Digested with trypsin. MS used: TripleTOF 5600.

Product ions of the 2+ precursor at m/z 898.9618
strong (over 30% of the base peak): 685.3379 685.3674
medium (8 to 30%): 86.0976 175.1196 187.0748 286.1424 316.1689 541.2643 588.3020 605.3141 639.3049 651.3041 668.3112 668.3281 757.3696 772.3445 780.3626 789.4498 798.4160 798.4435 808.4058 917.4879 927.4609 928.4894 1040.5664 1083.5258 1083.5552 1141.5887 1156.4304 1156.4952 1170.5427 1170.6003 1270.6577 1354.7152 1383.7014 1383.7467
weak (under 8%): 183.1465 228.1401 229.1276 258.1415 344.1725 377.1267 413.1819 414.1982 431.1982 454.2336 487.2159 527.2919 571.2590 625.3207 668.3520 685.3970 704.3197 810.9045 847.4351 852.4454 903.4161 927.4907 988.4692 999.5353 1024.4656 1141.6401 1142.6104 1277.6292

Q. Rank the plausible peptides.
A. DAVQLETLELPPGC[Carbamidomethyl]VR
Confidence in the match: near certain

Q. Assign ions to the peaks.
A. 175.1196 = y1 | 588.3020 = y5 | 685.3379 = y6 | 798.4160 = y7 | 927.4609 = y8 | 1040.5664 = y9 | 1141.5887 = y10 | 1270.6577 = y11 | 1383.7467 = y12 | 187.0748 = b2 | 286.1424 = b3 | 414.1982 = b4 | 527.2919 = b5 | 757.3696 = b7 | 571.2590 = y5-NH3 | 668.3112 = y6-NH3 | 639.3049 = b6-NH3 | 852.4454 = b8-H2O | 258.1415 = a3 | 86.0976 = imm. L/I